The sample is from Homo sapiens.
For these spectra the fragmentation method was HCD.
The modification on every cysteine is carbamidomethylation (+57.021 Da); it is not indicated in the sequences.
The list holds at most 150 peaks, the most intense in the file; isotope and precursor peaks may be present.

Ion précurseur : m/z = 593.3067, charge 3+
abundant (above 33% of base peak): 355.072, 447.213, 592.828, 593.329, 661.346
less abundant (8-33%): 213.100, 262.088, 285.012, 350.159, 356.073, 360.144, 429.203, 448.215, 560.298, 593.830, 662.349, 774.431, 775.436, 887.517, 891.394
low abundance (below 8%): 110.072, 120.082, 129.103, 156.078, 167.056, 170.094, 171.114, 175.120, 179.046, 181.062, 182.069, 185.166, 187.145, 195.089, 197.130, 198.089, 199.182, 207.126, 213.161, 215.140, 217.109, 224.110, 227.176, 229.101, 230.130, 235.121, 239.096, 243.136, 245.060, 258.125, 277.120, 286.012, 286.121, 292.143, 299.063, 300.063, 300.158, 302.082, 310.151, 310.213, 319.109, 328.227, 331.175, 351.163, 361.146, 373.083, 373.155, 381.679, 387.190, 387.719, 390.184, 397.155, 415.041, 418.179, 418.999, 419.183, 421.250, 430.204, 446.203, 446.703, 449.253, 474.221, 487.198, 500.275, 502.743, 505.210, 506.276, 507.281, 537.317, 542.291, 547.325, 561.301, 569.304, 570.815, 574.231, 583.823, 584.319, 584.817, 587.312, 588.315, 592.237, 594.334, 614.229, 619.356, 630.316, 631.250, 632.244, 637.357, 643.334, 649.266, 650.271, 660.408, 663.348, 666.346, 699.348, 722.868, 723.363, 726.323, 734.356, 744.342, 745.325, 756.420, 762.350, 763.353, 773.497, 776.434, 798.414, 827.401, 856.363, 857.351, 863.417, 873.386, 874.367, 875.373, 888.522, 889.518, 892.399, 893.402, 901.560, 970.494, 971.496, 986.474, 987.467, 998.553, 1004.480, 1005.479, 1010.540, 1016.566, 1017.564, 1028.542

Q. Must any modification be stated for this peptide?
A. Yes. To be listed: oxidation on M2.

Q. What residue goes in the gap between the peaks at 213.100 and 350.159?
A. gap=137.059; residue=histidine (H); residue mass=137.059

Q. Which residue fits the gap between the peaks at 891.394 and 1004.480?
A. The two peaks differ by 113.086; this matches leucine or isoleucine (L/I), residue mass 113.084.

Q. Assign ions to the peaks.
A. 156.078 y1 +H, 213.100 y2 +G, 350.159 y3 +H, 447.213 y4 +P, 224.110 y4^2, 560.298 y5 +L, 661.346 y6 +T, 331.175 y6^2, 774.431 y7 +I, 387.719 y7^2, 887.517 y8 +L, 1016.566 y9 +E, 637.357 y12^2 +SGL, 506.276 y15^3 +GVS, 262.088 b2 +NM[Oxidation], 319.109 b3 +G, 418.179 b4 +V, 505.210 b5 +S, 649.266 b7 +SG, 762.350 b8 +L, 891.394 b9 +E, 1004.480 b10 +L, 195.089 y2-H2O, 429.203 y4-H2O, 643.334 y6-H2O, 756.420 y7-H2O, 998.553 y9-H2O, 198.089 b2-CH4SO, 245.060 b2-NH3, 302.082 b3-NH3, 487.198 b5-H2O, 574.231 b6-H2O, 631.250 b7-H2O, 632.244 b7-NH3, 744.342 b8-H2O, 745.325 b8-NH3, 827.401 b9-CH4SO, 873.386 b9-H2O, 874.367 b9-NH3, 986.474 b10-H2O, 390.184 a4, 734.356 a8, 171.114 internal GL, 187.145 internal IT-CO, 197.130 internal IT-H2O, 199.182 internal LI-CO, 207.126 internal PH-CO, 215.140 internal IT, 227.176 internal LI, 235.121 internal PH, 243.136 internal LE, 292.143 internal PHG, 300.158 internal GLE, 310.213 internal LIT-H2O, 328.227 internal LIT, 387.190 internal SGLE, 449.253 internal TLPH, 110.072 Imm-H, 351.163 y3 M+1, 419.183 b4 M+1, 430.204 y4-H2O M+1, 448.215 y4 M+1, 561.301 y5 M+1, 650.271 b7 M+1, 662.349 y6 M+1, 663.348 y6 M+2, 763.353 b8 M+1, 775.436 y7 M+1, 776.434 y7 M+2, 875.373 b9-NH3 M+1, 888.522 y8 M+1, 889.518 y8 M+2, 892.399 b9 M+1, 893.402 b9 M+2, 1005.479 b10 M+1, 1017.564 y9 M+1

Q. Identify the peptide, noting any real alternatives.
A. NM[Oxidation]GVSSGLELITLPHGH, fairly high, 90% / NM[Oxidation]GVSSGLELLTLPHGH, very low, 10%